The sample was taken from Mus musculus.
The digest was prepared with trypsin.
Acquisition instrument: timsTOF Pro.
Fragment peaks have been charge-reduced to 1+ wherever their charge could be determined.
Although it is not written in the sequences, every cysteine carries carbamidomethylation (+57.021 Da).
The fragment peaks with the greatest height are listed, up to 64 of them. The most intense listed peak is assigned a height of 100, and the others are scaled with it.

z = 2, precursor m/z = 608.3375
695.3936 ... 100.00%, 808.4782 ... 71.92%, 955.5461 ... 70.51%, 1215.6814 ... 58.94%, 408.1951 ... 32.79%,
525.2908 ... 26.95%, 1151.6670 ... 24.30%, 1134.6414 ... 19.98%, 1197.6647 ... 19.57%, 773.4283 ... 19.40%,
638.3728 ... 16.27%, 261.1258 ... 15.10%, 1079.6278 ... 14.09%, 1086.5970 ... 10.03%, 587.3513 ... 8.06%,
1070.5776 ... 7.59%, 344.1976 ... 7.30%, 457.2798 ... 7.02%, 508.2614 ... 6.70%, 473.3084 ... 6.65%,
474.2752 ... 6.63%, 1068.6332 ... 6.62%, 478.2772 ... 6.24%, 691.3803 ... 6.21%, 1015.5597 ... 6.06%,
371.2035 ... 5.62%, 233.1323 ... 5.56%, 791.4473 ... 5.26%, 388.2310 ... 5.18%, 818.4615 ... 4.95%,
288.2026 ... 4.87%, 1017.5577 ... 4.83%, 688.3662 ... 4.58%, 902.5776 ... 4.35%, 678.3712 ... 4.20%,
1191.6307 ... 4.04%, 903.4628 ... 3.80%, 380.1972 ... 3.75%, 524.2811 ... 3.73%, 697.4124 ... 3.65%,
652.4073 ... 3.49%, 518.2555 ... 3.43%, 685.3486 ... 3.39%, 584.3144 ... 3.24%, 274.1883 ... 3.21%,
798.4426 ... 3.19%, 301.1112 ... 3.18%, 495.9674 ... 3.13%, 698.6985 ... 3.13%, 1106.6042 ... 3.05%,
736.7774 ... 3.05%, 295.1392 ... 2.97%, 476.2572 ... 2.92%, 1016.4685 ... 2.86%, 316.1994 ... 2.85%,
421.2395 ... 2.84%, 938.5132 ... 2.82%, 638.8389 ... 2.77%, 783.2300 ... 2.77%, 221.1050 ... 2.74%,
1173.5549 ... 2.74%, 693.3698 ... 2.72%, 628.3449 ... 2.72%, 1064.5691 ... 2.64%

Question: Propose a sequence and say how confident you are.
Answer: M[Oxidation]LFLGLHNVR
Assignment confidence: firm

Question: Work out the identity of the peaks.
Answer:
mz,ion
695.3936,y6
808.4782,y7
955.5461,y8
408.1951,b3
525.2908,y4
638.3728,y5
261.1258,b2
344.1976,b3-CH4SO
457.2798,b4-CH4SO
508.2614,y4-NH3
1068.6332,y9
478.2772,y8^2+
691.3803,b6
371.2035,y3-NH3
233.1323,a2
791.4473,y7-NH3
388.2310,y3
678.3712,y6-NH3
380.1972,a3
274.1883,y2
938.5132,y8-NH3